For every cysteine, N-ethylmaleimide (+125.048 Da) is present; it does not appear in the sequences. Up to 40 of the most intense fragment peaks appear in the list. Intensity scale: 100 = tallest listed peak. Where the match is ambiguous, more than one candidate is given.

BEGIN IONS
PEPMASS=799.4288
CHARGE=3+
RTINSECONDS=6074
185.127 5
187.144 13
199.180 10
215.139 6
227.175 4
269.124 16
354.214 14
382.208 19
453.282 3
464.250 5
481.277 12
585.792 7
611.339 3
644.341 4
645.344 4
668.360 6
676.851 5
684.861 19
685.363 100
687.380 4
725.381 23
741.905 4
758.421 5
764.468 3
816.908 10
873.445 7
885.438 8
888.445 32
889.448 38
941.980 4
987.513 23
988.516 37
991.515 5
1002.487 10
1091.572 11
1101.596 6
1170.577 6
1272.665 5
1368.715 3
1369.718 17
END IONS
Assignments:
185.127 → y1+
687.380 → y5+
758.421 → y6+
873.445 → y7+
1002.487 → y8+
1170.577 → y10+
585.792 → y10++
816.908 → y14++
885.438 → y15++
941.980 → y16++
991.515 → y17++
1091.572 → y19++
215.139 → b2+
764.468 → b7+
187.144 → a2+
Peptide call: TLSIVLHPDK(+8)NPAEDANIQFR(+10) [99%]
Mods: a heavy SILAC label on K10 and a heavy SILAC label on R21
Theoretical neutral mass: 2395.2615 Da
Protein match: GH07340p (Dmel\CG7556, Q9VWL4)
Measured neutral mass: 2395.265 Da

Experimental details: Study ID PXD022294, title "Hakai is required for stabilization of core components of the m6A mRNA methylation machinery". The biological material was derived from Drosophila melanogaster. Sample details: strain: S2R+; material: cells; silac mix: Hakai knockdown (heavy) vs lacZ control knockdown (light), forward. Proteins were digested with trypsin. The instrument was Q Exactive Plus, and the fragmentation method was HCD.